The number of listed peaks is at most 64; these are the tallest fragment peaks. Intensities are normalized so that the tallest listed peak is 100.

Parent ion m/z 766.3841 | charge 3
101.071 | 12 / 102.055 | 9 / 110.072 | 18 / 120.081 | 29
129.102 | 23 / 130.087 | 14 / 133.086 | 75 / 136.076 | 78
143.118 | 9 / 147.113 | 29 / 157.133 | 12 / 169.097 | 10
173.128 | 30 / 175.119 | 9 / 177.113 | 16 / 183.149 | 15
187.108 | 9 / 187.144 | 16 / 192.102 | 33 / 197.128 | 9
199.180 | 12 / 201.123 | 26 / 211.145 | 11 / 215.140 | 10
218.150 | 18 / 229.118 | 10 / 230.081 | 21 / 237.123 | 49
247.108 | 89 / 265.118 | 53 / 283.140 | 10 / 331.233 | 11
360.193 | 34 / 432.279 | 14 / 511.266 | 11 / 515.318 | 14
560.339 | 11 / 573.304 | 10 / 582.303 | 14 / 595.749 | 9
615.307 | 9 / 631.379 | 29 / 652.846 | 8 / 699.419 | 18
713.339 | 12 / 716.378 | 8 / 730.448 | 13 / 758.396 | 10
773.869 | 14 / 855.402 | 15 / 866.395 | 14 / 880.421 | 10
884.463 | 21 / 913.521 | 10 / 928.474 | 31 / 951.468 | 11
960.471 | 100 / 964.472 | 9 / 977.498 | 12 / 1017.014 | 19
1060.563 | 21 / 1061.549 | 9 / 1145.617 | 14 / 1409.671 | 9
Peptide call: YTLPLYHAMM(ox)GGSEVAQTLAK (60%); else YTLPLYHAM(ox)MGGSEVAQTLAK (35%)
The site of the modification is ambiguous.
Peak annotations (first sequence):
147.113 y1
218.150 y2
331.233 y3
432.279 y4
560.339 y5
631.379 y6
730.448 y7
1060.563 y11
1409.671 y14
773.869 y15^2
855.402 y16^2
960.471 y18^2
1017.014 y19^2
265.118 b2
129.102 y1-18
130.087 y1-17
201.123 y2-17
928.474 y18-64^2
951.468 y18-18^2
247.108 b2-18
360.193 b3-18
237.123 a2
183.149 internal LP-28
187.144 internal TL-28
197.128 internal TL-18
211.145 internal LP
215.140 internal TL
229.118 internal EV
511.266 internal PLYH
582.303 internal PLYHA
713.339 internal PLYHAM
101.071 imm. Q
102.055 imm. E
110.072 imm. H
136.076 imm. Y

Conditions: The sample comes from Homo sapiens. Sample details: material: cell line; strain: SKOV3IP1. Proteolytic enzyme: trypsin. MS2 fragmentation method: HCD.